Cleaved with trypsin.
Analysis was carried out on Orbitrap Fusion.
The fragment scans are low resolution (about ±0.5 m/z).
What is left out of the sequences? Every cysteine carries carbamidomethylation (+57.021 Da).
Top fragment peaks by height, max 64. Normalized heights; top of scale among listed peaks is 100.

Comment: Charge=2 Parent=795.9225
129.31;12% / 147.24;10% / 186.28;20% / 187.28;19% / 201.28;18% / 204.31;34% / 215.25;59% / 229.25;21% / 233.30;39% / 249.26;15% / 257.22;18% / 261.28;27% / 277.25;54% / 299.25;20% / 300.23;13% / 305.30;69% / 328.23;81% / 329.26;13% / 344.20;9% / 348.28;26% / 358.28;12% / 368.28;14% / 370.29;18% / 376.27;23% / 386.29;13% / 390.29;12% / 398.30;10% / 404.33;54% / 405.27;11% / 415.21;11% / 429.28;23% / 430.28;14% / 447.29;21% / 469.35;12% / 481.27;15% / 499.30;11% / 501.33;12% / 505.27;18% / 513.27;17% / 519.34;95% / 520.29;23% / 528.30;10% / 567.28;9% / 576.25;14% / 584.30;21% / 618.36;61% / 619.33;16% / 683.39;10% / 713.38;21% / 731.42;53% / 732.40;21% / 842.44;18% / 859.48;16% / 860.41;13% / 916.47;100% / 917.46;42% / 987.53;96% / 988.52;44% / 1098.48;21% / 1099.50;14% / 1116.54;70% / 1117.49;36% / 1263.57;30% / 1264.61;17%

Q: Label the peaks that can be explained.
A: 916.47: y9, 987.53: y10, 519.34: y5, 328.23: b3, 1116.54: y11, 305.30: y3, 618.36: y6, 215.25: b2, 404.33: y4, 731.42: y7, 988.52: y10 M+1, 917.46: y9 M+1, 1117.49: y11 M+1, 204.31: y2, 1263.57: y12, 520.29: y5 M+1, 713.38: y7-H2O, 447.29: a4, 186.28: y2-H2O, 842.44: b8-H2O or y8-NH3, 1264.61: y12 M+1, 619.33: y6 M+1, 859.48: y8, 576.25: a5, 386.29: y4-H2O, 501.33: y5-H2O, 405.27: y4 M+1, 147.24: y1

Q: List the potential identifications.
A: VDLFEAGQLVDVTGK, 0.99

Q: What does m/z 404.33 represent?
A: m/z 404.33: y4, the last 4 residues (VTGK), charge 1+.

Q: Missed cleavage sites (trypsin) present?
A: Zero.

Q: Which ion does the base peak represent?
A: Ion: y9. m/z: 916.47. Corresponds to the last 9 residues (GQLVDVTGK), charge 1+.